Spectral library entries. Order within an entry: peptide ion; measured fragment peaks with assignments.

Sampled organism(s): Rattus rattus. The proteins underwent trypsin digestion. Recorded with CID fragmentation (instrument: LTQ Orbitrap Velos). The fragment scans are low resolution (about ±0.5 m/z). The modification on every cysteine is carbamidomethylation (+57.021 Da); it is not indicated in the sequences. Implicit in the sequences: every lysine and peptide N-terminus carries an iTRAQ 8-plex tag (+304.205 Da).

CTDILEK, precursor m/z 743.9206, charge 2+
1182.7	100
681.3	71 "b3"
1183.6	45
451.4	39 "y1"
806.6	38 "y4"
689.7	37
1036.6	35 "b6"
690.5	34
794.4	34 "b4"
1268.7	27
1022.6	23 "y6"
907.6	22 "b5"
693.5	21 "y3"
682.4	19 "b3 isotope"
580.4	18 "y2"
1037.6	15 "b6 isotope"
807.6	13 "y4 isotope"
638.6	13
465.3	13 "b1"
692.3	12
1164.5	11
539.2	11
374.3	11
1054.5	11
1053.7	10
1181.6	10
1269.8	10
921.6	10 "y5"
1342.8	10
1340.8	10
1165.7	10
716.5	10
1267.7	9
708.5	9
1266.6	9
715.6	9
908.5	9 "b5 isotope"
1023.7	9 "y6 isotope"
1344.7	8
588.6	8
Confidence: almost certain, 99%